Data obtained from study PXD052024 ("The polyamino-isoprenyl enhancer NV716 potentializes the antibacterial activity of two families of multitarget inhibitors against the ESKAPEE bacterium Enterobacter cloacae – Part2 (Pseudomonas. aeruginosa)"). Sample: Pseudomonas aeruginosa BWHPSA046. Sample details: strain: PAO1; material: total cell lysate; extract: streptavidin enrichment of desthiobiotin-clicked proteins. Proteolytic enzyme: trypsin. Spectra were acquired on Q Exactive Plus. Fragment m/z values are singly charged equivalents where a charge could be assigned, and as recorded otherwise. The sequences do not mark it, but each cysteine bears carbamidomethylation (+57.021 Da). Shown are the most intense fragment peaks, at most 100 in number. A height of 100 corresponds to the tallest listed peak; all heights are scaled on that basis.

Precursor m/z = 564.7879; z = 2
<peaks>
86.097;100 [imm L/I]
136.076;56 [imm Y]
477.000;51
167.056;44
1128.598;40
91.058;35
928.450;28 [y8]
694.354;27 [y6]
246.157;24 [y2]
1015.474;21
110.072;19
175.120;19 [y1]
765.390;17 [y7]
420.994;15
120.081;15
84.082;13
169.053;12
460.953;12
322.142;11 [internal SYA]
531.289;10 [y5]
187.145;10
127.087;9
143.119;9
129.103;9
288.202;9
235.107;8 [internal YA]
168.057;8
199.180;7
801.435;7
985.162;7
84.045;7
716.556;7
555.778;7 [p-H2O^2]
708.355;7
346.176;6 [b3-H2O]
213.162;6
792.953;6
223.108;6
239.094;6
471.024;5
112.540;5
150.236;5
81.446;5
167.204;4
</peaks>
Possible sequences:
- ISYAYLGDAR [very strong, 99%]
Precursor error: +0.1 ppm | Share of listed intensity explained: 43% | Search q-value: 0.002 | Species: Pseudomonas aeruginosa | Observed mass: 1127.561 Da | Peptide ends: one end was not made by the enzyme